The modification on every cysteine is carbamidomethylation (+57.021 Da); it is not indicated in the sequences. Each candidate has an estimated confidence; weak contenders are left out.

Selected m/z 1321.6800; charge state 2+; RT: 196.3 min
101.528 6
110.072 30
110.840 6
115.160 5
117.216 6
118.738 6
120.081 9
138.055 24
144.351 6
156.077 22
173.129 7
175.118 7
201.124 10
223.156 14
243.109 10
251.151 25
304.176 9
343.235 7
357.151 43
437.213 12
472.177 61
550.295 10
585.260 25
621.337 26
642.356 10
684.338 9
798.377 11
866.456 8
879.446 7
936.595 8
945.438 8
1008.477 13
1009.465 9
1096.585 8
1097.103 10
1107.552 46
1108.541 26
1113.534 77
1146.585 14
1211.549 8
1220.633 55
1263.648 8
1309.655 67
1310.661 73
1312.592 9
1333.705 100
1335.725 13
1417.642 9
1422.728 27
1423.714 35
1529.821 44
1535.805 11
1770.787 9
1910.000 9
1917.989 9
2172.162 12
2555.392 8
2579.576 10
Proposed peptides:
  HIADLAGNSEVILPVPAFNVIN[+0.9840]GGSH 0.99
Mass error: -1.7 ppm | Intensity explained: 72% | Cleavages seen: 18 of 25 | Measured neutral mass: 2641.345 Da | Order not shown by the fragments: H1-I2, A3-D4, G7-S9, P14-V15, P16-A17
Assignments:
110.072  immonium H
120.081  immonium F
156.077  y1
223.156  a2
243.109  y2
251.151  b2
304.176  b3-H2O
357.151  y4
437.213  b4
472.177  y5
550.295  b5
585.260  y6
621.337  b6
684.338  y7
798.377  y8
879.446  b9
945.438  y9
1008.477  b10
1107.552  b11
1113.534  y11
1220.633  b12
1309.655  y13
1310.661  y13 13C
1333.705  b13
1422.728  y14
1529.821  b15
1535.805  y15

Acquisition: The sample originates from Homo sapiens. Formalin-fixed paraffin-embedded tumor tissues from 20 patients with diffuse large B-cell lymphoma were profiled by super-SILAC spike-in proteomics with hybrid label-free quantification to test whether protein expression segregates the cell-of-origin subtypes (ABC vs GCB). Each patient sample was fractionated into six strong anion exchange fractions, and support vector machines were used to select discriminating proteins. Recorded for this sample: material: formalin-fixed paraffin-embedded tumor tissue; clinical group: diffuse large B-cell lymphoma; mixed: patient tumor and super-SILAC cell line standard; extract: tryptic peptides, strong anion exchange fractionation. Frag. method: HCD.